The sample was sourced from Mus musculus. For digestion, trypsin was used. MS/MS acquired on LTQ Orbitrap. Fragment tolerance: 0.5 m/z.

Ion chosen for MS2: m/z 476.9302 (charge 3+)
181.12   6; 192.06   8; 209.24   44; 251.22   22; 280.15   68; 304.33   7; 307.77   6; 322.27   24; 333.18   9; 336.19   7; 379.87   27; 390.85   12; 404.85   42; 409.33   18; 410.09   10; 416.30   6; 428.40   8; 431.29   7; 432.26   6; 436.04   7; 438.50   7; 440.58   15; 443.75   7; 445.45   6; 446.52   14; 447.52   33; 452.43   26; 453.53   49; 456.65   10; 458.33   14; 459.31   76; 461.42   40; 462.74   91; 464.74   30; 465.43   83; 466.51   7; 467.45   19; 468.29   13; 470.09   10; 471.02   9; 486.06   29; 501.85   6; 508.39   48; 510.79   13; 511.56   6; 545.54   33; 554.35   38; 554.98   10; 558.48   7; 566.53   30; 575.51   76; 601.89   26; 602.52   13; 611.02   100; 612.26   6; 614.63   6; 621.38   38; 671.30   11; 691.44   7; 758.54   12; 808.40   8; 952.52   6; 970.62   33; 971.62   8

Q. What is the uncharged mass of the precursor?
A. From (m/z − 1.00728) × 3 we get 1427.769 Da.

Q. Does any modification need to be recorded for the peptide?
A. Yes, report a heavy SILAC label on R12.

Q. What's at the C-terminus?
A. R, arginine.

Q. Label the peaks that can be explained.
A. 209.24 = b2; 280.15 = y2; 304.33 = b3-H2O; 322.27 = b3; 336.19 = b6++; 379.87 = y6++; 404.85 = b7++; 409.33 = y3; 428.40 = y7-H2O++; 431.29 = a4; 452.43 = b8-H2O++; 453.53 = y11+++; 459.31 = b4; 461.42 = b8++; 486.06 = y8++; 501.85 = b9-H2O++; 508.39 = y4; 510.79 = b9++; 554.35 = y9++; 566.53 = b10-H2O++; 575.51 = b10++; 601.89 = y10-H2O++; 611.02 = y10++; 621.38 = y5; 671.30 = b6; 758.54 = y6; 808.40 = b7; 970.62 = y8; 971.62 = y8 iso1

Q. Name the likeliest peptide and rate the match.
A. AHLHPDHLVEVR(+6.02)
Confidence: 99%
Other contenders: nothing close

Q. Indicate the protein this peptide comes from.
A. Oxysterol-binding protein-related protein 11 (Osbpl11, Q8CI95), residues 215 to 226.

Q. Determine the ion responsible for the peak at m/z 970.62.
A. The annotation at m/z 970.62 is y8, which stands for the last 8 residues (PDHLVEVR), charge 1+.